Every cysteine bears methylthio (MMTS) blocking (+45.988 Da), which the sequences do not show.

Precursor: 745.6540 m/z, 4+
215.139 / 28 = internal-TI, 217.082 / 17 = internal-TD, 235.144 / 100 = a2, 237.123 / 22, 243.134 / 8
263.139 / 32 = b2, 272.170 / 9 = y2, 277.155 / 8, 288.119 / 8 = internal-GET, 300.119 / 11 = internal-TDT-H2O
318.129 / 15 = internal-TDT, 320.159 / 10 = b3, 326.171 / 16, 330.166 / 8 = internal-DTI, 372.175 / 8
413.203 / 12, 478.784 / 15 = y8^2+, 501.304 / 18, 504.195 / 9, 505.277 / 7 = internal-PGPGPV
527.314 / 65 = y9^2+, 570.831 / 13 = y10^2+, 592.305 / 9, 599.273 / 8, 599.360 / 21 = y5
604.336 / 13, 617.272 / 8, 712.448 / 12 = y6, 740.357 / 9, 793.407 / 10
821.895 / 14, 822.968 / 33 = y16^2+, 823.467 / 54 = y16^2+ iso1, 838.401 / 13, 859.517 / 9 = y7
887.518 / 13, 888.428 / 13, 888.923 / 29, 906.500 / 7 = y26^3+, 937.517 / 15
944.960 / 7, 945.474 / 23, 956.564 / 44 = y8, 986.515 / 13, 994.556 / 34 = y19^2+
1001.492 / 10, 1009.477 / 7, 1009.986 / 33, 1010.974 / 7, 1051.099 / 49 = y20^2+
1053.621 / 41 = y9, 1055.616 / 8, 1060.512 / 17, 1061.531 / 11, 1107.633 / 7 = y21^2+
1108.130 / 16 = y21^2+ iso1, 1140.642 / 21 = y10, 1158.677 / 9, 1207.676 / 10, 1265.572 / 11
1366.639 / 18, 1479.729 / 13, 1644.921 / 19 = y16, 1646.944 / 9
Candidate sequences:
* YVGETDTIINTKPGPGPVSPPFIAQKPR | high, 90%
Modifications: none
Monoisotopic mass: 2978.5866 Da
Error: +0.1 ppm
Matched intensity: 60%
Backbone bonds with an ion: 13 of 27
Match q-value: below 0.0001
Organism: Diaphorina citri
Observed mass: 2978.587 Da
Residues the ladder does not order: Y1-V2, E4-T7, N10-K12, P13-V18, A24-K26, P27-R28

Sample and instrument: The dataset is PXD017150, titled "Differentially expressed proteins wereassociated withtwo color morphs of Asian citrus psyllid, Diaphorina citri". The sample was obtained from Diaphorina citri. Whole psyllids cryoground, TCA/acetone precipitation, urea/TEAB resuspension, DTT reduction, MMTS alkylation, trypsin digestion, MCX SPE cleanup; LC-MS/MS on a Q Exactive. Proteolysis was carried out with trypsin. Acquisition instrument: Q Exactive.